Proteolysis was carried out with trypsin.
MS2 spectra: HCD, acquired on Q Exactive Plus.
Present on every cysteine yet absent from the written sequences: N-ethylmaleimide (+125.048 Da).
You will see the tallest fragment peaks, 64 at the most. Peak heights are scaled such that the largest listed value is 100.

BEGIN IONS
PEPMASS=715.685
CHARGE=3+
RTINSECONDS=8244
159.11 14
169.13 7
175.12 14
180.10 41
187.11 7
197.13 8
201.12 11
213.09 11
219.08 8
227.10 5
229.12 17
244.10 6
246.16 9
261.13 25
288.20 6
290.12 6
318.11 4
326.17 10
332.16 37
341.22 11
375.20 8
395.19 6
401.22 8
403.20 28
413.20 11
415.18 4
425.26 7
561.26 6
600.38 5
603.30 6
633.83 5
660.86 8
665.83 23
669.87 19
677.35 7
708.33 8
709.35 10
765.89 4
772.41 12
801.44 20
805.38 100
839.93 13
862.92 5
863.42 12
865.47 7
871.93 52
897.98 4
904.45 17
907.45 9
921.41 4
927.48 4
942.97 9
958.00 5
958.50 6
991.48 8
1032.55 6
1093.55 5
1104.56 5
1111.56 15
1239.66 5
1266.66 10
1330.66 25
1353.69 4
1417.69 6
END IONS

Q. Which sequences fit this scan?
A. LM[Oxidation]AAPDLSPELQM[Oxidation]QYHIR (99%)

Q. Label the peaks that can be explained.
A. 175.12 (y1) | 197.13 (b2-CH4SO) | 261.13 (b2) | 288.20 (y2) | 290.12 (internal M[Oxidation]AA) | 326.17 (internal PDL) | 332.16 (b3) | 403.20 (b4) | 413.20 (internal PDLS) | 425.26 (y3) | 633.83 (y10-CH4SO++) | 665.83 (y10++) | 677.35 (y11-CH4SO++) | 709.35 (y11++) | 765.89 (y12++) | 839.93 (y14-CH4SO++) | 862.92 (y14-H2O++) | 863.42 (y6) | 871.93 (y14++) | 907.45 (y15++) | 927.48 (y7-CH4SO) | 942.97 (y16++) | 991.48 (y7) | 1104.56 (y8) | 1266.66 (y10-CH4SO) | 1330.66 (y10) | 1353.69 (y11-CH4SO) | 1417.69 (y11)

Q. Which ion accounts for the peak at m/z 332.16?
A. m/z 332.16 corresponds to b3, i.e. the first 3 residues (LMA), charge 1+.

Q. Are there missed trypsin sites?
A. No.